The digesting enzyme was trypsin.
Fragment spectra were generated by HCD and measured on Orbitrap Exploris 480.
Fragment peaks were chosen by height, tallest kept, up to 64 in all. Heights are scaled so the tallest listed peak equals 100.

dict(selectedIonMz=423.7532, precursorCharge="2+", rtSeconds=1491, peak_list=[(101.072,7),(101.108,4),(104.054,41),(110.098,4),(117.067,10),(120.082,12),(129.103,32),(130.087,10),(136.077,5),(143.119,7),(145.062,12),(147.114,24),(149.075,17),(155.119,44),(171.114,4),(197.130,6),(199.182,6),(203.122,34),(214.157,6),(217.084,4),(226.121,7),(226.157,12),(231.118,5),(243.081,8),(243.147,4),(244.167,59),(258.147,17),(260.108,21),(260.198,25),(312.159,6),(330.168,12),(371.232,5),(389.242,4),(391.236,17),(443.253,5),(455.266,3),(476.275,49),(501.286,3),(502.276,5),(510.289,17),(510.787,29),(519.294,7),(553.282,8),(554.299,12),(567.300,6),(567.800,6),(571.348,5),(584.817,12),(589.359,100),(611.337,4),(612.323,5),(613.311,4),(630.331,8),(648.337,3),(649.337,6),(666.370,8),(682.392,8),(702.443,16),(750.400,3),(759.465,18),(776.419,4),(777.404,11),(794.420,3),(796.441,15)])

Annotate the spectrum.
147.114 = y1, 260.198 = y2, 389.242 = y3, 476.275 = y4, 589.359 = y5, 702.443 = y6, 759.465 = y7, 145.062 = b2, 258.147 = b3, 371.232 = b4, 129.103 = y1-H2O, 130.087 = y1-NH3, 571.348 = y5-H2O, 117.067 = a2, 312.159 = int. LSE-H2O, 330.168 = int. LSE, 443.253 = int. ILSE, 101.108 = Imm-K

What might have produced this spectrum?
SGILSELK - 99%
Apparently also in the isolation window: VMQLNKYFPK (3+), giving 231.118 = b2, 244.167 = y2, 391.236 = y3, 554.299 = y4, 682.392 = y5, 796.441 = y6